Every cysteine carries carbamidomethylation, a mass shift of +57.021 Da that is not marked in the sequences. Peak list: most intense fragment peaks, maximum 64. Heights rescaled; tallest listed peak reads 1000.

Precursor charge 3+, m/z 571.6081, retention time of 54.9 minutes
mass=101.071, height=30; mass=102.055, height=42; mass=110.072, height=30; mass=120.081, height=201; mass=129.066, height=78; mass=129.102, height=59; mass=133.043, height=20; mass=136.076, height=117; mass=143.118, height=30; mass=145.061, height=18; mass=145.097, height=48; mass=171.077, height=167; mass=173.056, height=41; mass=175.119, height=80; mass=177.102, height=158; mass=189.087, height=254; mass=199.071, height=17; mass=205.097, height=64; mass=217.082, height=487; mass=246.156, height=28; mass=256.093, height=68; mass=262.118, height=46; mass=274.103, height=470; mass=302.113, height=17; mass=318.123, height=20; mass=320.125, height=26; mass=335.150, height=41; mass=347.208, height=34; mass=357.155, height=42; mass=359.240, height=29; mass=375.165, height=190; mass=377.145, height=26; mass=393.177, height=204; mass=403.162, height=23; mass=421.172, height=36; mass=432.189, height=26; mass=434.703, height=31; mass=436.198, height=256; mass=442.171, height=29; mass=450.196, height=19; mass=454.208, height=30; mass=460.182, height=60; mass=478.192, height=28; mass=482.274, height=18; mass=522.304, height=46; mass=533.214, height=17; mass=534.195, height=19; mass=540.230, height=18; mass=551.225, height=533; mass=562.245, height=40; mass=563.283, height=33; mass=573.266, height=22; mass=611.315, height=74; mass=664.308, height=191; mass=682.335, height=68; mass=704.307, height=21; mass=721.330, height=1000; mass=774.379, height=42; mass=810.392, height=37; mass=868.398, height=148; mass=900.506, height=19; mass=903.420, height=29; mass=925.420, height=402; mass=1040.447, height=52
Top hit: RPVEEYEQCYLAR
Est. probability: 99%
Modifications: only the fixed ones | Theoretical neutral mass: 1711.7988 Da | Cleavages seen: 9 of 12 | Protein match: Inhibitor of carbonic anhydrase (Inhca, Q9DBD0) | Species: Mus musculus | Measured neutral mass: 1711.802 Da
Peak labels:
175.119 y1
246.156 y2
359.240 y3
522.304 y4
682.335 y5
810.392 y6
482.274 b4
611.315 b5
774.379 b6
903.420 b7
721.330 y11-H2O++
101.071 imm. Q
102.055 imm. E
133.043 imm. C(cam)
136.076 imm. Y
Likely interfering peptide: TDGFGIDTCR (2+, m/z 571.25): b2 217.082, b3 274.103, y2 335.150, b4 421.172, y3 436.198, b5 478.192, y4 551.225, y5 664.308, y7 868.398, y8 925.420, y9 1040.447

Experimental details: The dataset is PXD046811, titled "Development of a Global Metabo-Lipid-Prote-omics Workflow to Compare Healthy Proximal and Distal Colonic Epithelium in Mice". Material from Mus musculus was analysed. Sample conditions: genotype: wild type; health: healthy. Enzymatic digestion was performed using trypsin. MS instrument: Q Exactive HF-X | fragmentation: HCD.